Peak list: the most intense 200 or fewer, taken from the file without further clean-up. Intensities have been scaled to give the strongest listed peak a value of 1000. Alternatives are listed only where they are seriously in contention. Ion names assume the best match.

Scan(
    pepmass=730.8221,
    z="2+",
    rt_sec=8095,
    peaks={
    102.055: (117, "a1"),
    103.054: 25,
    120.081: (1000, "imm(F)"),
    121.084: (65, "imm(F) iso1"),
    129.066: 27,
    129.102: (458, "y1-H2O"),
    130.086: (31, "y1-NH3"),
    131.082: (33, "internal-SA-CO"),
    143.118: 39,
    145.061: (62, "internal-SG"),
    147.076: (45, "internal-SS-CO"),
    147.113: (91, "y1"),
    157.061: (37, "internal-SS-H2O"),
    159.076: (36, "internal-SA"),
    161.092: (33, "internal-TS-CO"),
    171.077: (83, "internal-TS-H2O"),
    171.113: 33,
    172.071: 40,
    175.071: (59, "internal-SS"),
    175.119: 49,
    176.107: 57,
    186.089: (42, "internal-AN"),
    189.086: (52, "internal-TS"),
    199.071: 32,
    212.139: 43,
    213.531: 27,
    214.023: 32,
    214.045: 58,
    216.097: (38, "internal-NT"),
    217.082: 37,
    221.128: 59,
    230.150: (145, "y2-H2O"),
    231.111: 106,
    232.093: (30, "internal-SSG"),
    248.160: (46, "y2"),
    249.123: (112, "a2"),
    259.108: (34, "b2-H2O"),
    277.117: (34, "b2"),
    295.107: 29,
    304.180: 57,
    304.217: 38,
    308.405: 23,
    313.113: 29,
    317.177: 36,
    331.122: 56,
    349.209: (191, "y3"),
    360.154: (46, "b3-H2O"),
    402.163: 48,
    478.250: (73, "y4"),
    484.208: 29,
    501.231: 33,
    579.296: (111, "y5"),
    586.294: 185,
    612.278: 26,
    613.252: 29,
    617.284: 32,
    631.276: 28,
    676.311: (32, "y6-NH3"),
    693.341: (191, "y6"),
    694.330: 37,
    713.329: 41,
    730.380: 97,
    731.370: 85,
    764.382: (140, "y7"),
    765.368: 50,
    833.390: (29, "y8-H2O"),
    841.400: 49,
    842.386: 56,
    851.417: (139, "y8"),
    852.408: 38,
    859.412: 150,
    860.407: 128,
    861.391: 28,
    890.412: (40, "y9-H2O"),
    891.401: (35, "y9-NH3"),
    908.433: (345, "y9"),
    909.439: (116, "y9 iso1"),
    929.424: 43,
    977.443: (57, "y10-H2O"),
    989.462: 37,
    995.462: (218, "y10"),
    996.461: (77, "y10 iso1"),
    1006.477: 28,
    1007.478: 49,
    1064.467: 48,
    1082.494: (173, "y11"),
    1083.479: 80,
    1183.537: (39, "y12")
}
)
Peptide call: EFTSSGSANTETTK via the M+1 peak
Match probability: 0.85
Competing matches: something else, 0.15
Modifications: none; Chemical formula: C59H94N16O27; Calculated monoisotopic mass: 1458.6474 Da; Intensity explained: 66%; Backbone bonds with an ion: 12 of 13; Measured neutral mass: 1459.630 Da (M+1 peak); Residues the ladder does not order: E1-F2

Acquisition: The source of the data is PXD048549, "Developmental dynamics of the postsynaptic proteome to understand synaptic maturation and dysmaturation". Species listed for the study: Callithrix jacchus and Mus musculus. Postsynaptic density purified by differential and sucrose gradient centrifugation; reduction, carboxymethylation, desalting, trypsin digestion; nano-LC C18 250 min gradient on Q Exactive HF-X, positive mode, top-10 data-dependent acquisition, label-free quantification. The sample: health: normal; time: adult; extract: postsynaptic density fraction. Digestion: trypsin. The mass spectrometer used was Q Exactive HF-X, with HCD as the fragmentation method.